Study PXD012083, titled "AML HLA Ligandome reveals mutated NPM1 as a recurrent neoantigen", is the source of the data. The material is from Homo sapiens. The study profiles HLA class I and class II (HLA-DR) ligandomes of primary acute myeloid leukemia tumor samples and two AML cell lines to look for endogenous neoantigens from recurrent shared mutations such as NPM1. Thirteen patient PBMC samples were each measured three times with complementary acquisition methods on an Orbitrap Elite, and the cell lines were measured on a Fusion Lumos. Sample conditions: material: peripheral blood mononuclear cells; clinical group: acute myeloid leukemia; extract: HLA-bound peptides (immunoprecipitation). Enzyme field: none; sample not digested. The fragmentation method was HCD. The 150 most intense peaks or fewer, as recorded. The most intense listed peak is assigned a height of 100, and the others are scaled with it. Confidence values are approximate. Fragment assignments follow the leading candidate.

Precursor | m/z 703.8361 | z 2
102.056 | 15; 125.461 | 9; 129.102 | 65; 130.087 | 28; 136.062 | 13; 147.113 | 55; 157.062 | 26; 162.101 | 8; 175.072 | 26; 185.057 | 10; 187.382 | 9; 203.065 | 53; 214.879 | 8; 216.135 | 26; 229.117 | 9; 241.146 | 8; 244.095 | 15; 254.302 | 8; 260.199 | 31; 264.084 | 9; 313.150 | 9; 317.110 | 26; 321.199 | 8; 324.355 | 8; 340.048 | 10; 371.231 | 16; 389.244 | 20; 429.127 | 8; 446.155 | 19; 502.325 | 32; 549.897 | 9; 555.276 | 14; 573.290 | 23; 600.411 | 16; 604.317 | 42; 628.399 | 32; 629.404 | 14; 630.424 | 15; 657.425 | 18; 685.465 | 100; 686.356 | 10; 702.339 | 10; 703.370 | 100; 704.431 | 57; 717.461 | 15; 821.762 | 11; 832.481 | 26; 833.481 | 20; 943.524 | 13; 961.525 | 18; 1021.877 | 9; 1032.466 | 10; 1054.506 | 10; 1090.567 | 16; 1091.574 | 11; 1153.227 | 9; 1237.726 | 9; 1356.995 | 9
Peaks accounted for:
147.113  y1
260.199  y2
389.244  y3
502.325  y4
630.424  y5
717.461  y6
832.481  y7
961.525  y8
1090.567  y9
203.065  b2
317.110  b3
446.155  b4
129.102  y1-18
130.087  y1-17
371.231  y3-18
943.524  y8-18
185.057  b2-18
429.127  b4-17
175.072  a2
216.135  internal-SK
244.095  internal-NE
102.056  immonium E
833.481  y7 M+1
1091.574  y9 M+1
Interpretation: SDNEEDSKIELK
Assignment confidence: 99%
Other contenders: n/a
PTMs: none | Molecular formula: C57H95N15O26 | Monoisotopic mass: 1405.6573 Da | Precursor mass error: +0.3 ppm | Matched intensity: 47% | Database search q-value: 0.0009 | From protein: Lamina-associated polypeptide 2, isoforms beta/gamma (TMPO, P42167) | Location: 184-195 | Taxon: Homo sapiens | Precursor neutral mass: 1405.658 Da | Stretches of unproven order: S1-D2